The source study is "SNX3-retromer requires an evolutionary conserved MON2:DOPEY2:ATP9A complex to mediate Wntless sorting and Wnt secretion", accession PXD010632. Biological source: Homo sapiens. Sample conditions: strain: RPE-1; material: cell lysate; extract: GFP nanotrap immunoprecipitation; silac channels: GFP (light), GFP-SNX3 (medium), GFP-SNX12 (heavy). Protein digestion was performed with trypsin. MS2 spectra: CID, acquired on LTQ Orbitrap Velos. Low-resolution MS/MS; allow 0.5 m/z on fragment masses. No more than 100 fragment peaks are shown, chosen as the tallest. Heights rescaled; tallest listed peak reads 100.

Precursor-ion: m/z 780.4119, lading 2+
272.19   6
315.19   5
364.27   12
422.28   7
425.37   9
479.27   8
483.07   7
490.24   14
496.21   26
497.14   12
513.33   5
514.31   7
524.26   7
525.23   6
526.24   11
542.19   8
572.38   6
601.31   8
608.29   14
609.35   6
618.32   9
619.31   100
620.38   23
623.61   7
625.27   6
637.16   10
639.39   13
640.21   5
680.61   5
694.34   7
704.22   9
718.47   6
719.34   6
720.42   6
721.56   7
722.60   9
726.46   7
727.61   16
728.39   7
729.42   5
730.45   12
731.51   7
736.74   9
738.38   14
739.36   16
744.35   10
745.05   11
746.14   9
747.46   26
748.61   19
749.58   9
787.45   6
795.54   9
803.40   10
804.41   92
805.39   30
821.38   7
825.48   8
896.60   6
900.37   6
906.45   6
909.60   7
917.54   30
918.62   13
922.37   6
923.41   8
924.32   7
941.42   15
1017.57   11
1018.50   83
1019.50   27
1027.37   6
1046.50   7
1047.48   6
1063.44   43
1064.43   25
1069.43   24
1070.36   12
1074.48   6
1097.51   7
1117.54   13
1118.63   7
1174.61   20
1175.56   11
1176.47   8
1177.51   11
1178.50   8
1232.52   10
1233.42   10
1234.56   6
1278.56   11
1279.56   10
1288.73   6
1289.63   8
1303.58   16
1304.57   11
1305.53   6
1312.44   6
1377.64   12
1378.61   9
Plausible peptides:
1. AGGEAGVTLGQPHLSR(+10.01), 0.99
Molecular formula: C59[13C]6H108N18[15N]4O22 | Theoretical neutral mass: 1558.8091 Da | Precursor mass error: +0.1 ppm | Matched intensity: 44% | Bonds covered: 10 of 15 | Measured neutral mass: 1558.809 Da | Order not fixed by the main ion series: G2-E4, P12-L14, S15-R16
Ion assignments: {"272.19": "y2", "315.19": "b4", "514.31": "a7", "524.26": "b7-H2O", "542.19": "b7", "601.31": "y5-H2O", "619.31": "y5", "620.38": "y5 M+1", "625.27": "b8-H2O", "738.38": "b9-H2O", "745.05": "y15^2+", "747.46": "y6", "787.45": "y7-NH3", "804.41": "y7", "805.39": "y7 M+1", "900.37": "y8-NH3", "917.54": "y8", "918.62": "y8 M+1", "923.41": "b11-H2O", "941.42": "b11", "1018.50": "y9", "1019.50": "y9 M+1", "1117.54": "y10", "1118.63": "y10 M+1", "1174.61": "y11", "1288.73": "b14"}